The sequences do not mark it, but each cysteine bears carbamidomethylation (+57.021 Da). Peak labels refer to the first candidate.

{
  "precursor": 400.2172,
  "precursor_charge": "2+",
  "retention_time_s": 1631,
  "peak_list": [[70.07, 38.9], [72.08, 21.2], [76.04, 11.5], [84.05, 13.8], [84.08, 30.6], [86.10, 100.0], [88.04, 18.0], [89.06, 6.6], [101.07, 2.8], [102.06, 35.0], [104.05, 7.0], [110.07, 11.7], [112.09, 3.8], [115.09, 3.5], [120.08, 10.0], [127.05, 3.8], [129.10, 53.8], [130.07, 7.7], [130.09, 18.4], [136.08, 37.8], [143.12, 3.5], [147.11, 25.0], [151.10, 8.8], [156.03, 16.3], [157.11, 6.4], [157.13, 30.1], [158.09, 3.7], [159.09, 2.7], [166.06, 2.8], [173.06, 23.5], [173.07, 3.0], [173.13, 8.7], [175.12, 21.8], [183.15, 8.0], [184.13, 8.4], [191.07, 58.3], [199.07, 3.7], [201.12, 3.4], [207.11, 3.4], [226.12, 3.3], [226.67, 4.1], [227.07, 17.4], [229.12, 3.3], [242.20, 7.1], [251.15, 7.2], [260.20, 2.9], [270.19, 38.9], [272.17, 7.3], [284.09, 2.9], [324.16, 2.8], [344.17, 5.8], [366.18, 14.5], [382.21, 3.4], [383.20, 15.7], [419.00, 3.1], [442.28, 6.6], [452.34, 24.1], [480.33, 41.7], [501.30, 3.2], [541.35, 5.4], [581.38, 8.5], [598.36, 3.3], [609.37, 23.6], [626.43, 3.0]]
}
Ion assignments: y(1) +G (76.04), y(2) +D (191.07), b(2) +RI (270.19), b(4) +PI (480.33), b(5) +E (609.37), y(2)-H2O (173.06), a(2) (242.20), a(4) (452.34), a(5) (581.38), immonium P (70.07), immonium E-H2O (84.05), immonium L/I (86.10), immonium D (88.04), immonium E (102.06), immonium R-NH3 (112.09)
Shortlist:
1. RIPIEDG (probable, 90%)
Mods: none
Chemical formula: C34H58N10O12
Explained intensity: 48%
Bonds covered: 4 of 6
Protein match: Complement C3 (C3, P01024)
Order not shown by the fragments: R1-I2, P3-I4

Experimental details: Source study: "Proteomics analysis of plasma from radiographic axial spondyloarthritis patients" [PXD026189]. Origin (species): Homo sapiens. Sample details: material: depleted plasma; treatment: adalimumab; clinical group: axial spondyloarthritis, responder. The protein sample was treated with trypsin for digestion. Tandem mass spectra were obtained on Q Exactive HF.